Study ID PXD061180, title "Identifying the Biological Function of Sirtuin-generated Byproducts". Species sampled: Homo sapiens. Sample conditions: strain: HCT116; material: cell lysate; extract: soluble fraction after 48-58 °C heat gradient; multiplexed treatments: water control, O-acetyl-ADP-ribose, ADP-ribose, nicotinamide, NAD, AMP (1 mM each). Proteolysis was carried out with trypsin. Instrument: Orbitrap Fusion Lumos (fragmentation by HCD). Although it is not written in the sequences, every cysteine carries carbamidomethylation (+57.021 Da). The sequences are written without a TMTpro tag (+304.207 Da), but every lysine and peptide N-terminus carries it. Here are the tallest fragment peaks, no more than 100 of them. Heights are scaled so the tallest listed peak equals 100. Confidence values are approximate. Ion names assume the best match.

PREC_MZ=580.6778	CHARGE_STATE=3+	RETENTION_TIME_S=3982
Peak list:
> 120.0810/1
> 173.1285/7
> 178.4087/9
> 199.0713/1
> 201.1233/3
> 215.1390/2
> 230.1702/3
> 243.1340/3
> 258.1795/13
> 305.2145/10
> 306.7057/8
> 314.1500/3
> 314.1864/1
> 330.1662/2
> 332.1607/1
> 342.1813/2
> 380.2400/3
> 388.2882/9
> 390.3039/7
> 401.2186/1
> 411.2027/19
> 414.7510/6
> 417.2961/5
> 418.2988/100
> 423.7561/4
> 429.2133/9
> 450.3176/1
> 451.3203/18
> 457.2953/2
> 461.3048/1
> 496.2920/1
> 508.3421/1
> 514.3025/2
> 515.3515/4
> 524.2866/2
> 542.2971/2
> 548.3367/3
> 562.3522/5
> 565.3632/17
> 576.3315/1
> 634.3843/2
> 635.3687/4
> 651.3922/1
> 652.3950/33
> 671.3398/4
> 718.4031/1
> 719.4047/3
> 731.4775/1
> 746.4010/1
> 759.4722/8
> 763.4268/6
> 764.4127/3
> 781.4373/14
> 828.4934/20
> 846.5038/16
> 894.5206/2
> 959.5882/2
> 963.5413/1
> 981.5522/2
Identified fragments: 451.3203 is y1 +K | 565.3632 is y2 +N | 652.3950 is y3 +S | 781.4373 is y4 +E | 894.5206 is y5 +L | 981.5522 is y6 +S | 418.2988 is b1 +I | 515.3515 is b2 +P | 759.4722 is b4 +PF | 846.5038 is b5 +S | 959.5882 is b6 +L | 548.3367 is y2-17 | 634.3843 is y3-18 | 635.3687 is y3-17 | 763.4268 is y4-18 | 764.4127 is y4-17 | 963.5413 is y6-18 | 828.4934 is b5-18 | 390.3039 is a1 | 731.4775 is a4 | 173.1285 is internal SL-28 | 201.1233 is internal SL | 215.1390 is internal LE-28 | 243.1340 is internal LE | 314.1500 is internal PFS-18 | 330.1662 is internal SLE | 332.1607 is internal PFS | 342.1813 is internal PPF | 429.2133 is internal PPFS | 542.2971 is internal PPFSL | 671.3398 is internal PPFSLE | 120.0810 is imm. F | 305.2145 is intact tag
Suggested sequence: IPPFSLESNK [0.99]
Mods: only the fixed ones | Elemental formula: C68[13C]14H132N14[15N]4O22 | Theoretical neutral mass: 1739.0115 Da | Precursor mass error: +0.1 ppm | Matched intensity: 74% | Bond coverage: 8 of 9 | Source protein: Polymerase delta-interacting protein 2 (POLDIP2, Q9Y2S7) | Residues: 348-357 | Order not fixed by the main ion series: P3-F4